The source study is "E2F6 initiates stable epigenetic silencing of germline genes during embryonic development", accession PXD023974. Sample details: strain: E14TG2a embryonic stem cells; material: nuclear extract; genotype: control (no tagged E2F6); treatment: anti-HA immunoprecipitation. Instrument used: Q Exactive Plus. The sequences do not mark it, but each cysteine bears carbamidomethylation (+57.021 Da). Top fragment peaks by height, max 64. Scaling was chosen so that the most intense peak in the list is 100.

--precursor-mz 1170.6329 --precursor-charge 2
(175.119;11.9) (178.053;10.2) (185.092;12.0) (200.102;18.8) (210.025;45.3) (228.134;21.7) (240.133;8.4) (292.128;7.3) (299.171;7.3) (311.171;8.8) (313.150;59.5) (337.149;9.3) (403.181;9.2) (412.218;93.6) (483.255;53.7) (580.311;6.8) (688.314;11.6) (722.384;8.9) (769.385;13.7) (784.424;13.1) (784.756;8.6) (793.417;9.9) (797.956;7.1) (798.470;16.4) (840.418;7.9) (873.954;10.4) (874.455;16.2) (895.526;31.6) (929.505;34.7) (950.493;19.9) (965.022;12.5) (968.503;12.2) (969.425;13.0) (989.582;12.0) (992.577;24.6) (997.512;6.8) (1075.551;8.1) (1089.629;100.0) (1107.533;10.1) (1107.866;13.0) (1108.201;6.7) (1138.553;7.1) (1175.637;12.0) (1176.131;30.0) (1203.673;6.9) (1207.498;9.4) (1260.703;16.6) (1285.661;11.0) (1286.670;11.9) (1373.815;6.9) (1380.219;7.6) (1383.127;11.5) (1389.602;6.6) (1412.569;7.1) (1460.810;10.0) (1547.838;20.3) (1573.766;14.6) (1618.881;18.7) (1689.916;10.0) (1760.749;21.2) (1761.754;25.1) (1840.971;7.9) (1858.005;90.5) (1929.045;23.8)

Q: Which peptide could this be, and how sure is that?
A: (+42.01)-AAQVAPAAASSLGNPPPPPSELKK
Certainty: 99%
Other possibilities: none in contention

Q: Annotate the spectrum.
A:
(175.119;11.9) [?] (178.053;10.2) [?] (185.092;12.0) [b2] (200.102;18.8) [internal AQ] (210.025;45.3) [?] (228.134;21.7) [internal QV] (240.133;8.4) [internal APA] (292.128;7.3) [?] (299.171;7.3) [internal AQV] (311.171;8.8) [internal APAA] (313.150;59.5) [b3] (337.149;9.3) [?] (403.181;9.2) [?] (412.218;93.6) [b4] (483.255;53.7) [b5] (580.311;6.8) [b6] (688.314;11.6) [?] (722.384;8.9) [b8] (769.385;13.7) [?] (784.424;13.1) [?] (784.756;8.6) [?] (793.417;9.9) [b9] (797.956;7.1) [?] (798.470;16.4) [y7] (840.418;7.9) [?] (873.954;10.4) [?] (874.455;16.2) [?] (895.526;31.6) [y8] (929.505;34.7) [y19²⁺] (950.493;19.9) [?] (965.022;12.5) [y20²⁺] (968.503;12.2) [?] (969.425;13.0) [?] (989.582;12.0) [?] (992.577;24.6) [y9] (997.512;6.8) [?] (1075.551;8.1) [?] (1089.629;100.0) [y10] (1107.533;10.1) [?] (1107.866;13.0) [?] (1108.201;6.7) [?] (1138.553;7.1) [?] (1175.637;12.0) [?] (1176.131;30.0) [?] (1203.673;6.9) [y11] (1207.498;9.4) [?] (1260.703;16.6) [y12] (1285.661;11.0) [?] (1286.670;11.9) [?] (1373.815;6.9) [?] (1380.219;7.6) [?] (1383.127;11.5) [?] (1389.602;6.6) [?] (1412.569;7.1) [?] (1460.810;10.0) [y14] (1547.838;20.3) [y15] (1573.766;14.6) [?] (1618.881;18.7) [y16] (1689.916;10.0) [y17] (1760.749;21.2) [?] (1761.754;25.1) [?] (1840.971;7.9) [y19-NH3] (1858.005;90.5) [y19] (1929.045;23.8) [y20]

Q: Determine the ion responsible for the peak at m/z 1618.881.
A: That peak, m/z 1618.881, is y16: the last 16 residues (ASSLGNPPPPPSELKK), charge 1+.

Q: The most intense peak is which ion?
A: What appears at m/z 1089.629 is y10, namely the last 10 residues (PPPPPSELKK), charge 1+.